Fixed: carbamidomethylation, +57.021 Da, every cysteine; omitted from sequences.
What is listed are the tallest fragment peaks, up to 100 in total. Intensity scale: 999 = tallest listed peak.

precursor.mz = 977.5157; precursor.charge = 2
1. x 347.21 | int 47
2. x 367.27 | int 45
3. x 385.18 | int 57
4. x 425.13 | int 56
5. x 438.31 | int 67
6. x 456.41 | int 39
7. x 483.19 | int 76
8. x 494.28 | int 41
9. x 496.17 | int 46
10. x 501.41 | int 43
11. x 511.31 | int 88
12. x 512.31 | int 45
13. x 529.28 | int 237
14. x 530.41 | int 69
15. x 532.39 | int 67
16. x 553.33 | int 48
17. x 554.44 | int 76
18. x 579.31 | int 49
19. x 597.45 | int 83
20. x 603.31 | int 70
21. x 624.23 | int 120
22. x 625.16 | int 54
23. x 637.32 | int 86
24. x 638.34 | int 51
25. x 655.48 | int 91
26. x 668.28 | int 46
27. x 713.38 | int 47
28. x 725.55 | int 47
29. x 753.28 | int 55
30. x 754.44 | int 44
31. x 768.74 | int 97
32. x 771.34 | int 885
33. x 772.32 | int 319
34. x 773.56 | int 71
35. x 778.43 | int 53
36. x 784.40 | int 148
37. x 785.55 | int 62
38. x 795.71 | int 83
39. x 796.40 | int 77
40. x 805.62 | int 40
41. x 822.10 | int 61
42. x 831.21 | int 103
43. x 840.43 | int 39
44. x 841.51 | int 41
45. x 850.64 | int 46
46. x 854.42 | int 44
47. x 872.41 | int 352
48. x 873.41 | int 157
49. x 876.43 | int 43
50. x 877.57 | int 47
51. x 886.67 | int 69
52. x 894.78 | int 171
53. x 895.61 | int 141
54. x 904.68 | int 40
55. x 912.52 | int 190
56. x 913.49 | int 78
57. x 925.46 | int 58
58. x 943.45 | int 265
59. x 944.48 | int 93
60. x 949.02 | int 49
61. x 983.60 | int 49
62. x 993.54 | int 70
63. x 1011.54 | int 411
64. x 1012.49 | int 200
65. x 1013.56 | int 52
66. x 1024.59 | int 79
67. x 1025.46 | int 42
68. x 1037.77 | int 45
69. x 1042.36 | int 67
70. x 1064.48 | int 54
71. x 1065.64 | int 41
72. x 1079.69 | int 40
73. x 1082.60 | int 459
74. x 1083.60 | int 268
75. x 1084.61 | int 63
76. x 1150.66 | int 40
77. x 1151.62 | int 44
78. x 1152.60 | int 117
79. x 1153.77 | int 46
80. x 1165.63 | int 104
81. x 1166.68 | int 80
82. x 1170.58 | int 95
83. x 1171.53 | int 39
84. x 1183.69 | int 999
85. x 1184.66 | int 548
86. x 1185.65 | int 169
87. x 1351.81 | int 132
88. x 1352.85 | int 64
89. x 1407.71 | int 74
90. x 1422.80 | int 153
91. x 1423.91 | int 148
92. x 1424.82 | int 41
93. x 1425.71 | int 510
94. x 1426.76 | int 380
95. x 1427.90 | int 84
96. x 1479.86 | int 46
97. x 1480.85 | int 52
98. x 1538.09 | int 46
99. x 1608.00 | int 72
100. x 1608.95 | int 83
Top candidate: KLSTVPSAGAVATPAAGGAAGAE 99%
Mods: none
Chemical formula: C83H140N24O30
Theoretical neutral mass: 1953.0167 Da
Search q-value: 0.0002
Protein: Large ribosomal subunit protein P2B (rpp202, P17478)
Protein positions: 61-83
Species: Schizosaccharomyces pombe
Labelled peaks: b13 (1183.69), y10 (771.34), b13 13C (1184.66), y18 (1425.71), b12 (1082.60), b11 (1011.54), y18 13C (1426.76), y11 (872.41), y10 13C (772.32), b12 13C (1083.60), y12 (943.45), b5 (529.28), b11 13C (1012.49), b10 (912.52), y11 13C (873.41), b16 (1422.80), b8 (784.40), b16 13C (1423.91), b15 (1351.81), y15-H2O (1152.60), b13-H2O (1165.63), y15 (1170.58), y12 13C (944.48), b5-H2O (511.31), y13-H2O (1024.59), b10 13C (913.49), y18-H2O (1407.71), y8 (603.31), b11-H2O (993.54), b5 13C (530.41), b15 13C (1352.85), b8 13C (785.55), y12-H2O (925.46), y10-H2O (753.28), b17 13C (1480.85), a11 (983.60), y4 (347.21), b7 (713.38), b17 (1479.86), y15-H2O 13C (1153.77), y11-H2O (854.42), a5 (501.41), y13-H2O 13C (1025.46), b9 (841.51), y15 13C (1171.53)

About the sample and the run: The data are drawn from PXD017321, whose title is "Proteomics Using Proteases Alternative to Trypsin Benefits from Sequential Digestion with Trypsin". Sample source (organism): Schizosaccharomyces pombe OY26. Experimental condition: strain: oy26; material: whole cell lysate; extract: in-gel digest with GluC. enzyme=Glu-C. The peptide ions were fragmented by CID; the mass spectrometer was LTQ Orbitrap Elite. Fragment masses are of low resolution, good to about 0.5 m/z.